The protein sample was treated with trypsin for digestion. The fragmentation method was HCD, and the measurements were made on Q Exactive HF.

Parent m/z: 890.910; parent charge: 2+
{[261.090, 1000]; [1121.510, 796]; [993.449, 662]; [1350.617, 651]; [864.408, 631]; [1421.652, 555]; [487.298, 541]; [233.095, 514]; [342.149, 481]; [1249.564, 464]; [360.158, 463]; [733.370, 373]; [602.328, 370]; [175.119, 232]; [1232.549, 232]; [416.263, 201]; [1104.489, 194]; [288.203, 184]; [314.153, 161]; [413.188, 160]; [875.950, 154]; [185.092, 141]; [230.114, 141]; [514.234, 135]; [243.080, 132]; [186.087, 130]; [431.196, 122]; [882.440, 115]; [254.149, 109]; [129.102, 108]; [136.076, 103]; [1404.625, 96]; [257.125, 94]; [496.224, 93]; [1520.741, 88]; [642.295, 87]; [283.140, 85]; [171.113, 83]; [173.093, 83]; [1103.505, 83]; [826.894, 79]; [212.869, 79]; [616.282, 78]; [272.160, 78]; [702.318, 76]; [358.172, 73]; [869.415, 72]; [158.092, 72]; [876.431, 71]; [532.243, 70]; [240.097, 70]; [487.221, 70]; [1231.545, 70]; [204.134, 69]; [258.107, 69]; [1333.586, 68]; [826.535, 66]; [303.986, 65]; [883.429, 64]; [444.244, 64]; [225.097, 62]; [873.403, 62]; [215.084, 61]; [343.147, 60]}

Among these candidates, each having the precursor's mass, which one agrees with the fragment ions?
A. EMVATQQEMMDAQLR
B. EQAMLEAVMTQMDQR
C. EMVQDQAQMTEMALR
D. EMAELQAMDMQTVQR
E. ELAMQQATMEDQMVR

The answer is EMVATQQEMMDAQLR, option A. A count of matched b and y ions gives 16 for A, 5 for B, 6 for C, 4 for D and 2 for E.

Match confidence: 99%
Peaks accounted for: 175.119 [y1]; 288.203 [y2]; 416.263 [y3]; 487.298 [y4]; 602.328 [y5]; 733.370 [y6]; 864.408 [y7]; 993.449 [y8]; 1121.510 [y9]; 1249.564 [y10]; 1350.617 [y11]; 1421.652 [y12]; 261.090 [b2]; 360.158 [b3]; 431.196 [b4]; 532.243 [b5]; 158.092 [y1-NH3]; 1103.505 [y9-H2O]; 1104.489 [y9-NH3]; 1231.545 [y10-H2O]; 1232.549 [y10-NH3]; 616.282 [y10-H2O^2+]; 1333.586 [y11-NH3]; 1404.625 [y12-NH3]; 702.318 [y12-H2O^2+]; 243.080 [b2-H2O]; 342.149 [b3-H2O]; 413.188 [b4-H2O]; 514.234 [b5-H2O]; 642.295 [b6-H2O]; 233.095 [a2]; 171.113 [int(VA)]; 173.093 [int(AT)]; 230.114 [int(TQ)]; 240.097 [int(QE-H2O)]; 254.149 [int(VAT-H2O)]; 257.125 [int(QQ)]; 258.107 [int(QE)]; 272.160 [int(VAT)]; 358.172 [int(TQQ)]